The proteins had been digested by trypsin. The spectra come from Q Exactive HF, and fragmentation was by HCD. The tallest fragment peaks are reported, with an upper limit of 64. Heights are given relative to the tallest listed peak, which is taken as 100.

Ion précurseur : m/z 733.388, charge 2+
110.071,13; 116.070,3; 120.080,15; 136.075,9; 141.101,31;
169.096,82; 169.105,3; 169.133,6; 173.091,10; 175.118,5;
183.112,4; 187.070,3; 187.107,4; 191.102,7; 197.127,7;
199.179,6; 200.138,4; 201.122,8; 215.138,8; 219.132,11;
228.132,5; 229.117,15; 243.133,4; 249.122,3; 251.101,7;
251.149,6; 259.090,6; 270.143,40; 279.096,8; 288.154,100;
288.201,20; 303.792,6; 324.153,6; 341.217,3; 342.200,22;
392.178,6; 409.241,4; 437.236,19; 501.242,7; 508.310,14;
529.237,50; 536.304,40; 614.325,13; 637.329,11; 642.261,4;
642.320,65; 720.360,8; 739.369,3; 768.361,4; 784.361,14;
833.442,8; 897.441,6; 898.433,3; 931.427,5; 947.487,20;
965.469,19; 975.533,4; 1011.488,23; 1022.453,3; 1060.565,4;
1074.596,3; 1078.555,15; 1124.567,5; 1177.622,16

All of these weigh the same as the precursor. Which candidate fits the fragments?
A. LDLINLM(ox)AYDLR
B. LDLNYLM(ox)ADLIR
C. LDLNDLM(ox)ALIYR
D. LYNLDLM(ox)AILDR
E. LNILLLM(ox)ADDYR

LDLINLM(ox)AYDLR, option A.

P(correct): 99%
Peak assignments:
y8 1011.49
b3 342.20
y2 288.20
y8-CH4SO 947.49
b2 229.12
y6 784.36
y5 637.33
Y immonium 136.08
y6-CH4SO 720.36
y7-CH4SO 833.44
a2 201.12
y7 897.44
y1 175.12
y9 1124.57
y9-CH4SO 1060.57